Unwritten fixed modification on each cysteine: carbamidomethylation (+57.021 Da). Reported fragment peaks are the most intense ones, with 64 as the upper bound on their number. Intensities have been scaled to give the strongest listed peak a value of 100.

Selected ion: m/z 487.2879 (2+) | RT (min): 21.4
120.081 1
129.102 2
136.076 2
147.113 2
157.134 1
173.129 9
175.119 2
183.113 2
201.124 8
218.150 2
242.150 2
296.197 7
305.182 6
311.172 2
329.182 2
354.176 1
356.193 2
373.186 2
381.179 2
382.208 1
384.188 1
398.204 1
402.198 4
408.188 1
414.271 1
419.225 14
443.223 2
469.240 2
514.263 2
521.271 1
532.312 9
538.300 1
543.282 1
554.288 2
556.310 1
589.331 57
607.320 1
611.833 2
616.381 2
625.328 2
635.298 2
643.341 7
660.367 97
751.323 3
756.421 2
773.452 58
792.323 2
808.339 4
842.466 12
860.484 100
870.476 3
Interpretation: ISLAGLNSAK (0.99)
Modified residues: none
Formula: C42H76N12O14
Explained intensity: 88%
Bond coverage: 9 of 9
From protein: Aspartate aminotransferase (PPAR00522_LOCUS18601, A0A7S0YPE3)
Neutral mass: 972.561 Da
Residues whose order the peaks leave open: none
Matched peaks:
120.081 1 unassigned
129.102 2 y1-H2O
136.076 2 unassigned
147.113 2 y1
157.134 1 unassigned
173.129 9 a2
175.119 2 unassigned
183.113 2 b2-H2O
201.124 8 b2
218.150 2 y2
242.150 2 LAG internal
296.197 7 b3-H2O
305.182 6 y3
311.172 2 unassigned
329.182 2 SLAG internal
354.176 1 unassigned
356.193 2 AGLN internal
373.186 2 unassigned
381.179 2 unassigned
382.208 1 unassigned
384.188 1 unassigned
398.204 1 unassigned
402.198 4 y4-NH3
408.188 1 unassigned
414.271 1 unassigned
419.225 14 y4
443.223 2 unassigned
469.240 2 unassigned
514.263 2 unassigned
521.271 1 unassigned
532.312 9 y5
538.300 1 unassigned
543.282 1 unassigned
554.288 2 unassigned
556.310 1 unassigned
589.331 57 y6
607.320 1 unassigned
611.833 2 unassigned
616.381 2 unassigned
625.328 2 unassigned
635.298 2 unassigned
643.341 7 y7-NH3
660.367 97 y7
751.323 3 unassigned
756.421 2 b8
773.452 58 y8
792.323 2 unassigned
808.339 4 unassigned
842.466 12 y9-H2O
860.484 100 y9
870.476 3 unassigned

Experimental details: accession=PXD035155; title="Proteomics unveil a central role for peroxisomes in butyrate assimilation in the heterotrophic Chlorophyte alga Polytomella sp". The sample was obtained from Polytomella sp. SAG 198.80. The sample: strain: SAG 198.80; material: cells; medium: HBP medium with butyrate (1 gC/L); time: exponential growth phase. Proteins were subjected to digestion with trypsin. Spectra from Q Exactive HF.